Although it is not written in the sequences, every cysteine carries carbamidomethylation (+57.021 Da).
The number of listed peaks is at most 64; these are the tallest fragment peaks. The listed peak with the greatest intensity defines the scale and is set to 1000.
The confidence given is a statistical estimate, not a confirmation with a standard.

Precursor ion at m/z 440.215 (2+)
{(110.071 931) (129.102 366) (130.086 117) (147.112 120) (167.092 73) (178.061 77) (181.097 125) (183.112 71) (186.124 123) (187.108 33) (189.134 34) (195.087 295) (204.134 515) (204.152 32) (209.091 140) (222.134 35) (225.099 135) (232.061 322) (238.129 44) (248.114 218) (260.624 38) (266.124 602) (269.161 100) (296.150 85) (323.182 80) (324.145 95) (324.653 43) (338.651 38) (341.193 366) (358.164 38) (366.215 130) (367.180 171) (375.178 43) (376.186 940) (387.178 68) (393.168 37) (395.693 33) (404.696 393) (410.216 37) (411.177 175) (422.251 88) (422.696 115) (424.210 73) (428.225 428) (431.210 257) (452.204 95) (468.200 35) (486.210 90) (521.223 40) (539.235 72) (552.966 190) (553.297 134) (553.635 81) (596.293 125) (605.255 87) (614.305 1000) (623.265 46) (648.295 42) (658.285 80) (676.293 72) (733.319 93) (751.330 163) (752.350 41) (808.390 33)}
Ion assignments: y1 +K at 147.11; y2 +G at 204.13; y3 +H at 341.19; y4 +S at 428.23; y5 +W at 614.31; y6++ +H at 376.19; y7 +G at 808.39; y7++ at 404.70; b3 +AGH at 266.12; b4 +W at 452.20; b5 +S at 539.24; b6 +H at 676.29; b6++ at 338.65; b7 +G at 733.32; y1-H2O at 129.10; y1-NH3 at 130.09; y2-H2O at 186.12; y2-NH3 at 187.11; y3-H2O at 323.18; y4-H2O at 410.22; y5-H2O at 596.29; y6-H2O++ at 367.18; y7-H2O++ at 395.69; b3-H2O at 248.11; b5-H2O at 521.22; b6-H2O at 658.29; a3 at 238.13; a4 at 424.21; a6 at 648.30; parent-H2O++ at 431.21; int(GH-CO) at 167.09; int(GH) at 195.09; int(SH) at 225.10; int(HW-CO) at 296.15; int(HW) at 324.15; int(HWS-H2O) at 393.17; int(HWS) at 411.18; int(GHWS) at 468.20; Imm-H at 110.07
Putative peptide: AGHWSHGK
Match confidence: very strong, 99%
Modified residues: none
Monoisotopic mass: 878.4147 Da
Share of listed intensity explained: 78%
Cleavages seen: 7 of 7
Source protein: Kelch domain-containing protein 9 (KLHDC9, Q8NEP7)
Position in protein: 220-227

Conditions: The sample analysed here came from Homo sapiens. Which fragmentation method? HCD.